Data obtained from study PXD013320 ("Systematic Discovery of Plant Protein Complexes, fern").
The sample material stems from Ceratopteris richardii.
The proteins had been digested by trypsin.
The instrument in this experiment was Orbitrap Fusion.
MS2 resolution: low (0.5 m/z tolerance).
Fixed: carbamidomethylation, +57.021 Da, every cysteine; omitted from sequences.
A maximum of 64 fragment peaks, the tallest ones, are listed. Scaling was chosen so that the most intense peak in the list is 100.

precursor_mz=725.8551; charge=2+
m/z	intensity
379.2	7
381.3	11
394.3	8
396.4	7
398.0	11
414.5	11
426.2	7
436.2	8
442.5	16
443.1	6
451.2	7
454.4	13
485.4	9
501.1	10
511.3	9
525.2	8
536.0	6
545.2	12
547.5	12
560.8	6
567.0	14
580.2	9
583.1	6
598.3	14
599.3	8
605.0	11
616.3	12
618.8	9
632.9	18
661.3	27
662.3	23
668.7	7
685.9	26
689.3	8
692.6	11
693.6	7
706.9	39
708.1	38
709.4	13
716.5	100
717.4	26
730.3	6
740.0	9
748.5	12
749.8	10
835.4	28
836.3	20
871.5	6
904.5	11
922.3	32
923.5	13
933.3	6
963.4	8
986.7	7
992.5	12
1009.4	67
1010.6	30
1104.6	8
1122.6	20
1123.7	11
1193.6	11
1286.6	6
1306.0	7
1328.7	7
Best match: VSAALSSSSNGDEVK (confidence 99%)
Modifications: none; Formula: C58H99N17O26; Monoisotopic mass: 1449.6947 Da; Mass error: +0.6 ppm; Intensity explained: 50%; Bond coverage: 9 of 14; Protein: Uncharacterized protein (KP509_23G016600, A0A8T2RZE3); Position in protein: 54-68; Observed mass: 1449.696 Da; Residues the ladder does not order: V1-S2, G11-K15
Assigned peaks:
547.5  y5
661.3  y6
748.5  y7
835.4  y8
922.3  y9
1009.4  y10
1122.6  y11
1193.6  y12
632.9  y13^2
442.5  b5
616.3  b7
904.5  b10
730.3  y7-18
992.5  y10-17
1104.6  y11-18
511.3  b6-18
598.3  b7-18
1286.6  b14-18
716.5  parent-18^2
923.5  y9 13C
1010.6  y10 13C
1123.7  y11 13C